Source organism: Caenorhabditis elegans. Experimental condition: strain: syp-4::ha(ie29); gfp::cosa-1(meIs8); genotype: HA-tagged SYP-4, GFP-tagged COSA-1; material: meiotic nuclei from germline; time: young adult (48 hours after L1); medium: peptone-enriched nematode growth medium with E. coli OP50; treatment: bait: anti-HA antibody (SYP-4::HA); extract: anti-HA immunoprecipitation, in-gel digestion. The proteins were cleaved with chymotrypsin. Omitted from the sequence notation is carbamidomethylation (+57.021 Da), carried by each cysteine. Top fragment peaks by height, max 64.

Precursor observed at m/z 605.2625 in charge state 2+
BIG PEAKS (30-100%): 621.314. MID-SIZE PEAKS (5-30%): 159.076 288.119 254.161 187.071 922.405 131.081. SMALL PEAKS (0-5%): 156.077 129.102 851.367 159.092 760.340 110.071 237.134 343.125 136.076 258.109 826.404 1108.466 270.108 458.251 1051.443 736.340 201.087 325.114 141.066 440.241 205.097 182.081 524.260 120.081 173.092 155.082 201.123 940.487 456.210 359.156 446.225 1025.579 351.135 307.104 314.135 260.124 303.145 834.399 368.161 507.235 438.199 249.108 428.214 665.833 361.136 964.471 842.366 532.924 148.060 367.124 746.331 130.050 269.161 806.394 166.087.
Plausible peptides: {"TGEADDPRWY": "99%"}
Modifications: none | Molecular formula: C53H72N14O19 | Calculated monoisotopic mass: 1208.5098 Da | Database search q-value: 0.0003 | Taxon: Caenorhabditis elegans
Ions assigned:
182.081 → y1
368.161 → y2
524.260 → y3
621.314 → y4
736.340 → y5
851.367 → y6
922.405 → y7
1051.443 → y8
1108.466 → y9
159.076 → b2
288.119 → b3
359.156 → b4
842.366 → b8
507.235 → y3-NH3
141.066 → b2-H2O
270.108 → b3-H2O
131.081 → a2
260.124 → a3
173.092 → EA-CO internal
187.071 → GE internal
201.087 → EA internal
254.161 → PR internal
258.109 → GEA internal
440.241 → PRW internal
136.076 → imm. Y
159.092 → imm. W